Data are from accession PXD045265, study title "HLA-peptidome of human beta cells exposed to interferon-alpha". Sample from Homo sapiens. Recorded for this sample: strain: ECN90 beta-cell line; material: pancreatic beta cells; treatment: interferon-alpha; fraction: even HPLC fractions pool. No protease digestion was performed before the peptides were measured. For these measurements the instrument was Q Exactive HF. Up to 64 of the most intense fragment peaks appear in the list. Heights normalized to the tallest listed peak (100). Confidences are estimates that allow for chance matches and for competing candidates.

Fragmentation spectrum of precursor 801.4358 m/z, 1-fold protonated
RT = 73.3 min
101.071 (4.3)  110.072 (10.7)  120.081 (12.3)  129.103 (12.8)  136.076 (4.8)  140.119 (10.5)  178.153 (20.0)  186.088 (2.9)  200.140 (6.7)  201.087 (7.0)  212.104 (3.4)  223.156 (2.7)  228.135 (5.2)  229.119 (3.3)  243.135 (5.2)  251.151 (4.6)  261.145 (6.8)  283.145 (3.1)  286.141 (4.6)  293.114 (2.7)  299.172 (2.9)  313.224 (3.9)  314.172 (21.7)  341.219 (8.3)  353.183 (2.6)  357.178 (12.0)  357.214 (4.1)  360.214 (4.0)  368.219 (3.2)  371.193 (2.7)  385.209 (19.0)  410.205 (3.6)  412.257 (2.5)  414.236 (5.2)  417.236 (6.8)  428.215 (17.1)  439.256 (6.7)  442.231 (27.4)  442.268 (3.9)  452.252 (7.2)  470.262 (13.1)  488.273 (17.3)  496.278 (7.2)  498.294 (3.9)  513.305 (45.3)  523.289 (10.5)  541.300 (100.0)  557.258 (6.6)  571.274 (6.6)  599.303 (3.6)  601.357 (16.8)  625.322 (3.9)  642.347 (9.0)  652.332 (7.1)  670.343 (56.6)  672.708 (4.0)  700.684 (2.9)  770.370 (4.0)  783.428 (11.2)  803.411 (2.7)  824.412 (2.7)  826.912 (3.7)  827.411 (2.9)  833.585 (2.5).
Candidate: AELAGVEI (prob. 98%)
Chemical formula: C35H60N8O13
Precursor error: +0.7 ppm
Backbone bonds with an ion: 6 of 7
Protein: Methyltransferase HEMK2 (HEMK2, Q9Y5N5)
Marked peaks:
ion	m/z
b2	201.087
int. AGV	228.135
int. VE	229.119
y2-H2O	243.135
y2	261.145
int. GVE	286.141
b3	314.172
int. LAGV	341.219
int. AGVE	357.178
a4	357.214
y3	360.214
int. ELAG	371.193
b4	385.209
a5	414.236
y4	417.236
b5	442.231
y5-H2O	470.262
y5	488.273
a6	513.305
b6-H2O	523.289
b6	541.300
y6	601.357
a7	642.347
b7-H2O	652.332
b7	670.343
precursor-H2O	783.428